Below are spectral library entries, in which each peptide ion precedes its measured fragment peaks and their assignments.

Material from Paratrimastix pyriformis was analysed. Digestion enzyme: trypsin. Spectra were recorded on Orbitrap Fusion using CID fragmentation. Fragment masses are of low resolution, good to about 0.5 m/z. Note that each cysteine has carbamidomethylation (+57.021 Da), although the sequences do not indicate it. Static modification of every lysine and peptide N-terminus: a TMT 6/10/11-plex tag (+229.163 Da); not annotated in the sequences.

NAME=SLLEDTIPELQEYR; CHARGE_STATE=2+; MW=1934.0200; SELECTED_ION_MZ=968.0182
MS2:
1780.95 | 186
1779.93 | 74
1779.09 | 52
1778.38 | 44
1776.73 | 43
1762.95 | 58
1706.08 | 60
1619.06 | 141 = y13
1597.97 | 159 = b12
1505.96 | 240 = y12
1393.99 | 47 = y11 isotope
1392.93 | 281 = y11
1374.64 | 126 = y11-H2O
1263.92 | 332 = y10
1259.96 | 66
1256.01 | 45
1247.10 | 69
1246.06 | 267
1240.64 | 61
1239.64 | 56
1227.89 | 144 = b9
1205.98 | 48
1205.26 | 49
1199.80 | 42 = a9
1191.10 | 47
1190.39 | 51
1185.61 | 42
1149.62 | 70 = y9 isotope
1148.70 | 750 = y9
1127.38 | 74
1104.66 | 44
1069.12 | 47
1049.48 | 50
1047.67 | 146 = y8
1044.37 | 95
1039.75 | 78
1038.49 | 52
1003.72 | 73
1001.73 | 587 = b7
983.58 | 241 = b7-H2O
959.02 | 422 = prec-H2O++
957.65 | 70
956.55 | 183
953.14 | 85
950.18 | 78
949.44 | 66
947.52 | 69
946.40 | 119
936.17 | 69
935.56 | 43 = y7 isotope
934.53 | 1000 = y7
932.58 | 57
931.44 | 67
930.50 | 66
925.88 | 52
919.88 | 72
917.38 | 86
903.42 | 48
897.18 | 72
896.16 | 67
895.39 | 50
891.64 | 133
889.69 | 73 = b6 isotope
888.60 | 511 = b6
882.73 | 53
881.69 | 46
877.49 | 72
872.48 | 58
871.60 | 54 = b6-H2O isotope
870.47 | 117 = b6-H2O
867.02 | 70
860.46 | 44 = a6
852.89 | 81
844.76 | 138
826.09 | 44
824.35 | 74
816.18 | 49
805.46 | 61
801.28 | 42
791.49 | 62
790.22 | 43
788.99 | 86
787.48 | 710 = b5
786.57 | 60
769.40 | 50 = b5-H2O
760.40 | 52
708.42 | 298 = y5
678.26 | 50
677.41 | 125
672.32 | 194 = b4
644.33 | 59
595.31 | 82 = y4
543.29 | 162 = b3
468.45 | 52
458.02 | 44
433.20 | 53
430.32 | 148 = b2
376.46 | 143
338.27 | 163 = y2
317.27 | 127 = b1
Estimated confidence: 99%

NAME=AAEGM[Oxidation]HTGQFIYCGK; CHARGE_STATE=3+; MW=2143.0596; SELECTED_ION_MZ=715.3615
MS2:
1302.77 | 17
1201.77 | 75 = y8
1144.76 | 18
1099.17 | 23
1042.28 | 38
1016.82 | 113 = y6
1006.59 | 25
995.47 | 49
884.83 | 16
870.70 | 17
869.49 | 223 = y5
856.46 | 76 = b13++
842.45 | 69 = b6
828.54 | 46
822.53 | 50 = y12++
814.23 | 14
810.88 | 24
795.76 | 27
794.75 | 323
789.06 | 70
778.29 | 24
776.44 | 165 = b12++
771.06 | 120
767.21 | 14
765.15 | 19
762.33 | 29
757.95 | 41
757.23 | 22 = y4 isotope
756.36 | 514 = y4
755.33 | 17
744.52 | 43
733.05 | 31
709.31 | 29
706.64 | 256
705.32 | 36 = b5
703.60 | 95
702.21 | 57
698.88 | 16
697.32 | 33
696.38 | 19
694.93 | 505
694.07 | 1000
693.41 | 29
688.15 | 322
687.21 | 17
685.87 | 83 = b11-H2O++
684.84 | 20
683.25 | 14
682.39 | 30
680.87 | 169
679.20 | 17
672.35 | 19
671.39 | 39
662.95 | 154
662.07 | 14
658.49 | 127
653.88 | 20
651.72 | 40
648.84 | 23
641.19 | 41
640.06 | 23
639.24 | 30
638.28 | 402 = b10++
629.50 | 83 = b10-H2O++
625.15 | 17
624.28 | 81
615.43 | 31
606.31 | 96
593.38 | 261 = y3
592.16 | 28
564.83 | 214 = b9++
555.84 | 40
550.67 | 22
548.30 | 42
547.22 | 18
545.25 | 61
532.80 | 54
523.73 | 17
517.28 | 16
509.16 | 30
500.94 | 73 = b8++
491.71 | 28
478.34 | 29
477.29 | 143
473.18 | 17
472.25 | 71 = b7++
458.32 | 30
450.21 | 29
449.16 | 21
440.27 | 25
434.33 | 20 = y2 isotope
433.25 | 118 = y2
421.81 | 38
416.26 | 27 = y2-NH3
388.49 | 24
376.46 | 52
375.63 | 14
352.21 | 14
317.22 | 24
230.36 | 23
Estimated confidence: 99%